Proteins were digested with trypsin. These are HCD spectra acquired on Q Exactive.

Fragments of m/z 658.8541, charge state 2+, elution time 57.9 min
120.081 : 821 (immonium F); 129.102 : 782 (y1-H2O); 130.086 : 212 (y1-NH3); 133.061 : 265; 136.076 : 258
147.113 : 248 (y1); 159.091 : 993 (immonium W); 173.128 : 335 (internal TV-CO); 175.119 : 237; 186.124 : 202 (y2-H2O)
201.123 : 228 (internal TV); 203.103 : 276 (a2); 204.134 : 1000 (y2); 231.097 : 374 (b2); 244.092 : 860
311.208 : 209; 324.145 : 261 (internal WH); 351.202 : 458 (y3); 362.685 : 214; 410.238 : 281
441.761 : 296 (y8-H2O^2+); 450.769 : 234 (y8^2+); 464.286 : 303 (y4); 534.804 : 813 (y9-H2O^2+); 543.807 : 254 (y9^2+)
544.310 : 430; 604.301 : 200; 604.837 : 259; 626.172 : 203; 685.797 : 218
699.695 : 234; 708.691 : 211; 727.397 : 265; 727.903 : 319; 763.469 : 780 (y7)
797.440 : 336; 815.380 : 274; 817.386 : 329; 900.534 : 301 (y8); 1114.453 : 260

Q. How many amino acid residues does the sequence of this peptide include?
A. The peptide is 11 residues long.

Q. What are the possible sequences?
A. TEWHTVVLFGK
Chance of being right: 0.99

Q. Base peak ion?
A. m/z 204.134 is assigned as y2, that is, the last 2 residues (GK), charge 1+.

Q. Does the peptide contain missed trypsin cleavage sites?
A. No missed cleavages.

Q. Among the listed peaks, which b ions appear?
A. b2.